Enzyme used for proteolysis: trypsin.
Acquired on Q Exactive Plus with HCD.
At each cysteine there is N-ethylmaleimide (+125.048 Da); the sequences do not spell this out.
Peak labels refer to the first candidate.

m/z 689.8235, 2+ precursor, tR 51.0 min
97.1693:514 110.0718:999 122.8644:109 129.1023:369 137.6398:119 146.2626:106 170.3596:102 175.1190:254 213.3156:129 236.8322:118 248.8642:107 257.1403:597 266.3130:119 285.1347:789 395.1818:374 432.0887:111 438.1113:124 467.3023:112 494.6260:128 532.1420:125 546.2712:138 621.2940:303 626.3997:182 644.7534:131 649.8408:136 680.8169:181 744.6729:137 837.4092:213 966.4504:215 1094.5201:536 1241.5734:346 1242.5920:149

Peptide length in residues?
A total of 10 residues.

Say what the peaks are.
| m/z | ion |
|---|---|
| 175.1190 | y1+ +R |
| 837.4092 | y6+ |
| 966.4504 | y7+ +E |
| 1094.5201 | y8+ +Q |
| 1241.5734 | y9+ +F |
| 621.2940 | y9++ |
| 285.1347 | b2+ +HF |
| 395.1818 | b3-H2O+ |
| 257.1403 | a2+ |
| 680.8169 | p-H2O++ |
| 110.0718 | Imm-H |

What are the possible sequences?
HFQEEEEKFR (prob. 0.99)